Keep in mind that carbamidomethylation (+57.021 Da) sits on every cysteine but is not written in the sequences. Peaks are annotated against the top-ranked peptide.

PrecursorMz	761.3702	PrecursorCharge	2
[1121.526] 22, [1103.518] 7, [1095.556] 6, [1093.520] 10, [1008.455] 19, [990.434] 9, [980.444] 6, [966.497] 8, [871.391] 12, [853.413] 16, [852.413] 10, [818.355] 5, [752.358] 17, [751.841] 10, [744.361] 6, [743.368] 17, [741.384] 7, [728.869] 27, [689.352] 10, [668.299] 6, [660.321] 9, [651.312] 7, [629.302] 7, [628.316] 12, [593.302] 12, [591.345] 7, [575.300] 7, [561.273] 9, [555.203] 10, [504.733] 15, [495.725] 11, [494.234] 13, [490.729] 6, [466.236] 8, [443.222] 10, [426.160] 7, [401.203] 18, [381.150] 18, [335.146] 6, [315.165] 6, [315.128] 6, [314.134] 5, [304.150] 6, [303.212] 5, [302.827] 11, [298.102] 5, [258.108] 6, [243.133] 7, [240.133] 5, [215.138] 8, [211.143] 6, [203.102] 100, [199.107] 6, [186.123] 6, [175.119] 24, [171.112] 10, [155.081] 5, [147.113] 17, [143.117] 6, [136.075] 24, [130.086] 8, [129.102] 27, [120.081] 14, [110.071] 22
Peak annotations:
m/z 203.10: y2+
m/z 136.08: immonium Y
m/z 110.07: immonium H
m/z 1121.53: b10+
m/z 1008.46: b9+
m/z 381.15: b4+
m/z 401.20: y4+
m/z 752.36: p-H2O++
m/z 504.73: b9++
m/z 494.23: b5+
m/z 871.39: b8+
m/z 593.30: b6+
m/z 495.73: b9-H2O++
m/z 171.11: internal PT-CO
m/z 990.43: b9-H2O+
m/z 561.27: b10++
m/z 660.32: b12++
m/z 466.24: a5+
m/z 651.31: b12-H2O++
m/z 1103.52: b10-H2O+
m/z 304.15: y3+
m/z 211.14: internal LP
m/z 199.11: internal PT
Leading candidate: EGGHIVYDHLPTPS
Match confidence: very strong
Modifications: none
Molecular formula: C68H100N18O22
Monoisotopic mass: 1520.7260 Da
Explained intensity: 50%
Cleavages seen: 8 of 13
Protein match: Arginase-2, mitochondrial (Arg2, O08691)
Protein's organism: Mus musculus
Observed mass: 1520.726 Da
Order not shown by the fragments: E1-H4, Y7-D8, P13-S14

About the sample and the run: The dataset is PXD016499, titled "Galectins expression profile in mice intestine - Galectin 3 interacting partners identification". In terms of species, the sample is from Mus musculus. Experimental condition: strain: C57BL/6; material: jejunum enterocytes. Protease used: trypsin. These are HCD spectra.